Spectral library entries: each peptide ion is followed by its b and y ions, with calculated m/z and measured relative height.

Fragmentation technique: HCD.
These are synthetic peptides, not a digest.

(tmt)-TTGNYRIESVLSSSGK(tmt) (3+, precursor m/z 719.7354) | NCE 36
-----
331.218 [27%] "b1"
376.276 [39%] "y1"
432.266 [10%] "b2"
433.297 [32%] "y2"
461.751 [32%] "b6++"
489.287 [10%] "b3"
518.293 [5%] "b7++"
520.329 [39%] "y3"
582.814 [40%] "b8++"
603.330 [35%] "b4"
607.361 [44%] "y4"
626.330 [26%] "b9++"
675.864 [31%] "b10++"
694.393 [100%] "y5"
696.406 [8%] "y11++"
732.406 [32%] "b11++"
766.393 [13%] "b5"
775.922 [16%] "b12++"
777.938 [10%] "y12++"
807.477 [45%] "y6"
819.438 [8%] "b13++"
834.960 [5%] "y13++"
862.954 [5%] "b14++"
863.470 [18%] "y14++"
891.465 [8%] "b15++"
913.994 [27%] "y15++"
993.578 [35%] "y8"
1122.620 [5%] "y9"
1164.621 [6%] "b8"
1235.704 [8%] "y10"
-----

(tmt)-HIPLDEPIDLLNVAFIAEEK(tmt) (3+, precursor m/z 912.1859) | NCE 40
-----
289.187 [3%] "b3++"
345.729 [3%] "b4++"
367.229 [51%] "b1"
376.276 [40%] "y1"
403.242 [23%] "b5++"
467.763 [21%] "b6++"
480.313 [100%] "b2"
505.318 [25%] "y2"
516.290 [26%] "b7++"
572.832 [5%] "b8++"
577.366 [2%] "b3"
630.345 [88%] "b9++"
634.361 [26%] "y3"
686.887 [12%] "b10++"
690.450 [18%] "b4"
705.398 [47%] "y4"
800.451 [5%] "b12++"
805.477 [37%] "b5"
818.482 [20%] "y5"
849.985 [2%] "b13++"
934.520 [62%] "b6"
965.551 [21%] "y6"
1036.588 [22%] "y7"
1135.656 [5%] "y8"
1144.656 [5%] "b8"
1249.699 [4%] "y9"
1259.683 [18%] "b9"
1362.783 [2%] "y10"
1372.767 [6%] "b10"
1485.851 [2%] "b11"
-----

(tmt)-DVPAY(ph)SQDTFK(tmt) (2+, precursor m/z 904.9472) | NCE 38
-----
345.197 [100%] "b1"
376.276 [25%] "y1"
444.266 [48%] "b2"
523.344 [11%] "y2"
541.318 [4%] "b3"
612.355 [7%] "b4"
624.392 [25%] "y3"
683.318 [2%] "y9++"
739.419 [6%] "y4"
855.385 [3%] "b5"
867.477 [3%] "y5"
954.509 [5%] "y6"
1185.503 [3%] "b8"
1197.539 [1%] "y7"
1365.629 [7%] "y9"
1464.697 [1%] "y10"
-----